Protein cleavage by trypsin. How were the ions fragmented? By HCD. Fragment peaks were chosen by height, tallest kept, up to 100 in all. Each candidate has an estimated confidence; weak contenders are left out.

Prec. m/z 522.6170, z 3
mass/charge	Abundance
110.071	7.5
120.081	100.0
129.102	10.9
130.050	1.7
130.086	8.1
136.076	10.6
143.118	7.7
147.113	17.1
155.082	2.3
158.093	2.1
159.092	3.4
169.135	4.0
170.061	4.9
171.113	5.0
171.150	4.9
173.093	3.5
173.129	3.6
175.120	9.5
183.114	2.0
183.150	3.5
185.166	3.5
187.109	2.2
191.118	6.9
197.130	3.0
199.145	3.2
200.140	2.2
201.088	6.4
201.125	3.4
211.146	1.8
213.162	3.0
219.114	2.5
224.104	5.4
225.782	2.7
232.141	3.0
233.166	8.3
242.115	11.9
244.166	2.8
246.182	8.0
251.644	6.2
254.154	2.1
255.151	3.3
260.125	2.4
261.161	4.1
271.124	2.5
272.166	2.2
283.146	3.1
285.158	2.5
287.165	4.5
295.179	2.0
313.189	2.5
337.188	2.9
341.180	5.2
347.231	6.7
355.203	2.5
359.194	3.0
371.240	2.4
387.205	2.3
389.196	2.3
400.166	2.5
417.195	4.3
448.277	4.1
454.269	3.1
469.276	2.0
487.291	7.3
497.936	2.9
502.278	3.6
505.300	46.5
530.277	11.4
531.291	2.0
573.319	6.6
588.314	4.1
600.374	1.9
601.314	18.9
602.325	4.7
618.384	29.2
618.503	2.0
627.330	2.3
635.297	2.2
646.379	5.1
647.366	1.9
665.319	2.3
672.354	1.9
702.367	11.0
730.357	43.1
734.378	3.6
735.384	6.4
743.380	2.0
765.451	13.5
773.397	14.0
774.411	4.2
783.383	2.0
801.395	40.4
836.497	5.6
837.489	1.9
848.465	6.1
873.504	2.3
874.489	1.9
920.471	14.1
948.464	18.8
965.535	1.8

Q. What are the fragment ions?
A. y1 +K = 147.113, y2 +V = 246.182, y3 +T = 347.231, y4 +T = 448.277, y5 +G = 505.300, y6 +L = 618.384, y7 +F = 765.451, y8 +A = 836.497, y9 +E = 965.535, b3 +MRE = 417.195, b4 +I = 530.277, b5 +A = 601.314, b6 +E = 730.357, b7 +A = 801.395, b8 +F = 948.464, y1-H2O = 129.102, y1-NH3 = 130.086, y5-H2O = 487.291, y6-H2O = 600.374, b2-NH3 = 271.124, b3-NH3 = 400.166, b7-H2O = 783.383, a3 = 389.196, a5 = 573.319, a6 = 702.367, a7 = 773.397, a8 = 920.471, LG-CO internal = 143.118, LG internal = 171.113, AE-CO internal = 173.093, TV-CO internal = 173.129, TV-H2O internal = 183.114, AF-CO internal = 191.118, AE internal = 201.088, TV internal = 201.125, AF internal = 219.114, FL-CO internal = 233.166, GTT-H2O internal = 242.115, GTT internal = 260.125, FL internal = 261.161, GTTV internal = 359.194, immonium F = 120.081

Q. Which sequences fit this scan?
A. MREIAEAFLGTTVK
Match probability: 0.99
Competing matches: nothing close